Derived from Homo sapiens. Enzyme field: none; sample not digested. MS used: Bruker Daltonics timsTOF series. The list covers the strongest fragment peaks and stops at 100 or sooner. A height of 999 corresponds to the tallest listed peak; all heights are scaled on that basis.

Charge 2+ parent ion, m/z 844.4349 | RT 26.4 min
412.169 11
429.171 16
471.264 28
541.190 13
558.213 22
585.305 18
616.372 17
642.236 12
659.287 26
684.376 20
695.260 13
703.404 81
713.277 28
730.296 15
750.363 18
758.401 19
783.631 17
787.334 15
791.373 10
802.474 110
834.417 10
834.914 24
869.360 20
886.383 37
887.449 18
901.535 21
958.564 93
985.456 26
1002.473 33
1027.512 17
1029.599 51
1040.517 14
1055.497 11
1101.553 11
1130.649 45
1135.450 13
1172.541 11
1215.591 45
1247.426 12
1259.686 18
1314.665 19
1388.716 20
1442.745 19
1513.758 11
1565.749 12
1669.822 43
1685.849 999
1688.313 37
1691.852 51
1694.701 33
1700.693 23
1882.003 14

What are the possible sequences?
NGQEETAGVVSTNLIR (prob. 0.99)

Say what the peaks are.
616.372 is y(5) | 703.404 is y(6) | 802.474 is y(7) | 901.535 is y(8) | 958.564 is y(9) | 1029.599 is y(10) | 1130.649 is y(11) | 1259.686 is y(12) | 1388.716 is y(13) | 429.171 is b(4) | 558.213 is b(5) | 730.296 is b(7) | 886.383 is b(9) | 985.456 is b(10) | 1513.758 is b(15) | 471.264 is y(9)-NH3++ | 541.190 is b(5)-NH3 | 642.236 is b(6)-NH3 | 713.277 is b(7)-NH3 | 869.360 is b(9)-NH3
Apparently also in the isolation window: WGKVNVDEVGGEALGR, 2+, precursor 843.43. Ions: 585.305 is b(5) | 684.376 is b(6) | 758.401 is y(8) | 887.449 is y(9) | 1002.473 is y(10) | 1027.512 is b(9) | 1101.553 is y(11) | 1215.591 is y(12) | 1314.665 is y(13) | 1442.745 is y(14)